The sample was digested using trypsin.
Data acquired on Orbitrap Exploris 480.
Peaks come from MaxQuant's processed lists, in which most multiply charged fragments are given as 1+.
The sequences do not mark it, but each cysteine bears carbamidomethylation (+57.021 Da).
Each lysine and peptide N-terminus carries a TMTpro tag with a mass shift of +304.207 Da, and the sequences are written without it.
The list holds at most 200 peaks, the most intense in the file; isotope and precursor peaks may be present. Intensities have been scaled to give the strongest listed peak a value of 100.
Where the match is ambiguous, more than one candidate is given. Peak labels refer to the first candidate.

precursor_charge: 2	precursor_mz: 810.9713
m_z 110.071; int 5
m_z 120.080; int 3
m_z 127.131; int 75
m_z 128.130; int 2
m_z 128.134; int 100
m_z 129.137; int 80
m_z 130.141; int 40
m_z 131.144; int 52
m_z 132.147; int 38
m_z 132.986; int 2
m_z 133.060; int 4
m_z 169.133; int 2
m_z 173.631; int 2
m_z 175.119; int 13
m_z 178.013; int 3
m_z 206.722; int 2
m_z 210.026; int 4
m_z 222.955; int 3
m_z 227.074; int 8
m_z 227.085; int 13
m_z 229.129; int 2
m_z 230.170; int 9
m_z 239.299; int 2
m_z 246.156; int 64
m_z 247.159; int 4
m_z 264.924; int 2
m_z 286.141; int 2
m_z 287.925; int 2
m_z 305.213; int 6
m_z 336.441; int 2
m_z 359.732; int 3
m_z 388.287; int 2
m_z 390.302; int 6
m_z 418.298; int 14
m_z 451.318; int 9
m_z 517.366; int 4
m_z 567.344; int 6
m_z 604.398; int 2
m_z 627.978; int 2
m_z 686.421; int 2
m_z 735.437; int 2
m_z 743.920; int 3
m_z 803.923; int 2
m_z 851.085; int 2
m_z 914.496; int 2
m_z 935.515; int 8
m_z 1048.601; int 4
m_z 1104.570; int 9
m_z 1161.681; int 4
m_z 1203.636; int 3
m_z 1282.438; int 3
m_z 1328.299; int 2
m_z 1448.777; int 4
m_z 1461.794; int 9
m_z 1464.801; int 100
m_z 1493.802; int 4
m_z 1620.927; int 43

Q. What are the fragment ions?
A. 175.119 y_1 +R | 246.156 y_2 +A | 686.421 y_6 | 1104.570 y_10 | 1203.636 y_11 +V | 418.298 b_1 +L | 517.366 b_2 +V | 604.398 b_3 +S | 735.437 b_4 +M | 935.515 b_6 +AE | 1048.601 b_7 +L | 1161.681 b_8 +L | 229.129 y_2-NH3 | 390.302 a_1 | 1620.927 prec | 286.141 internal VDA | 305.213 cleaved tag | 127.131 tag reporter | 128.130 tag reporter | 128.134 tag reporter | 129.137 tag reporter | 130.141 tag reporter | 131.144 tag reporter | 132.147 tag reporter | 247.159 y_2 13C

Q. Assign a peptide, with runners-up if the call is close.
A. LVSMAELLVDAR
Match probability: 99%
Lower-ranked matches: n/a

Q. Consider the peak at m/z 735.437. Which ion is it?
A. The ion b_4 gives the peak at m/z 735.437; it corresponds to the first 4 residues (LVSM), charge 1+.